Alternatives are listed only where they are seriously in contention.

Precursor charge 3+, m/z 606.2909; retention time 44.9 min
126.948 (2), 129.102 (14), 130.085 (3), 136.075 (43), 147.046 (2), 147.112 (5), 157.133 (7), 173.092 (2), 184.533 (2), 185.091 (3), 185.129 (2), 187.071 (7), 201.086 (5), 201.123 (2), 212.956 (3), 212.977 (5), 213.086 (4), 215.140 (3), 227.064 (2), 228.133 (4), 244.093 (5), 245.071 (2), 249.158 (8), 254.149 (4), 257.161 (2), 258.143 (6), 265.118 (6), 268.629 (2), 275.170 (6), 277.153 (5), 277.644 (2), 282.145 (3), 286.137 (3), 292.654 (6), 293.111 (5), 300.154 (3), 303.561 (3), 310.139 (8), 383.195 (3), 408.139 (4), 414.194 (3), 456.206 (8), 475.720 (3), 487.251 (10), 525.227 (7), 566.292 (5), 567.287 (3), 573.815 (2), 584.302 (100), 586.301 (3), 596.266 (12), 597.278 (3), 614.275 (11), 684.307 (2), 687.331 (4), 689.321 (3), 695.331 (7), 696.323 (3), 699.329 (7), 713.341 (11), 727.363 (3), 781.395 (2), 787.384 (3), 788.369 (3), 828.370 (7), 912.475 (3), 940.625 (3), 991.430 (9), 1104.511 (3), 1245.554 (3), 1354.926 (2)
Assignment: EAVGEGAVLYEDPPDQK
ID confidence: high, 99%
Formula: C79H121N19O30
Intensity explained: 77%
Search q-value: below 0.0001
Order taken from the database: E1-A2, G4-A7, P14-D15
Peak annotations: 129.102 y1-H2O, 130.085 y1-NH3, 136.075 immonium Y, 147.112 y1, 173.092 a2, 185.091 internal-DP-CO, 187.071 internal-GE, 201.086 b2, 213.086 internal-DP, 228.133 internal-AVG, 244.093 internal-DQ, 249.158 internal-LY-CO, 257.161 y2-H2O, 258.143 y2-NH3, 265.118 internal-YE-CO, 275.170 y2, 277.153 internal-LY, 282.145 b3-H2O, 286.137 internal-VGE, 292.654 y5^2, 293.111 internal-YE, 300.154 b3, 310.139 internal-DPP, 408.139 internal-YED, 487.251 y4, 525.227 b6-H2O, 566.292 y5-H2O, 584.302 y5, 596.266 b7-H2O, 614.275 b7, 695.331 b8-H2O, 699.329 y6, 713.341 b8, 828.370 y7, 991.430 y8, 1104.511 y9

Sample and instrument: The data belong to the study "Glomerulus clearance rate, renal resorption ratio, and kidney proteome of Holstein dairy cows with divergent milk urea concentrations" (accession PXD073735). Origin (species): Bos taurus. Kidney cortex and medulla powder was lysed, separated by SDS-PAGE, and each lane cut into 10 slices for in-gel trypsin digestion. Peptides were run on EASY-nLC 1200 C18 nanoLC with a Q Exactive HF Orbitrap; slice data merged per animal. Sample details: strain: German Holstein; material: kidney cortex and medulla; medium: total mixed ration, 15% crude protein. Cleavage enzyme: trypsin. MS instrument: Q Exactive HF.